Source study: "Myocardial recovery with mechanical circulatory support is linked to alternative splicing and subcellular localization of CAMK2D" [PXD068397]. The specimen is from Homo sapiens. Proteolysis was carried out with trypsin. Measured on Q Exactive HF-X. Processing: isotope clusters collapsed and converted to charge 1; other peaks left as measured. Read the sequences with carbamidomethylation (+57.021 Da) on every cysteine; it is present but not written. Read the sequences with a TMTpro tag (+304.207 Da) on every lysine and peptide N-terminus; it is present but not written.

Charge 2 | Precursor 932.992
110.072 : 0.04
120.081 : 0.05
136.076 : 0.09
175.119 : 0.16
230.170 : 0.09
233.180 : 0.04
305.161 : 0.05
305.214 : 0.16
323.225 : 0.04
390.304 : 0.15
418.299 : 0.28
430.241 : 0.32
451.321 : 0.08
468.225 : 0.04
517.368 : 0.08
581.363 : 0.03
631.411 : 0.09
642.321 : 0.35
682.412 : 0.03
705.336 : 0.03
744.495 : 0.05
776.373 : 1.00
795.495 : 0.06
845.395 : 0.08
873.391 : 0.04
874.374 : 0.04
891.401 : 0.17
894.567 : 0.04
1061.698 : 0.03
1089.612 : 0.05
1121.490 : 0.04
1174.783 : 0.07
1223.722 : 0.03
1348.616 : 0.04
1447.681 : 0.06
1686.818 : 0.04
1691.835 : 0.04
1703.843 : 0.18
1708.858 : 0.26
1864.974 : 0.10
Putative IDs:
#1 IVNLTEN[+0.9840]AGYYFR (confident)
Modified residues: deamidation on N7; Calculated mass: 1863.9692 Da; Bond coverage: 8 of 12; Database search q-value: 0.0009; Source protein: Titin (TTN, Q8WZ42); Protein positions: 31712-31724
Assigned peaks:
175.12	y1
705.34	y5
776.37	y6
891.40	y7
1121.49	y9
1348.62	y11
1447.68	y12
418.30	b1
517.37	b2
631.41	b3
744.50	b4
1089.61	b7
305.16	y2-NH3
468.23	y3-NH3
874.37	y7-NH3
390.30	a1
1864.97	p
120.08	imm(F)
136.08	imm(Y)
305.21	tag ion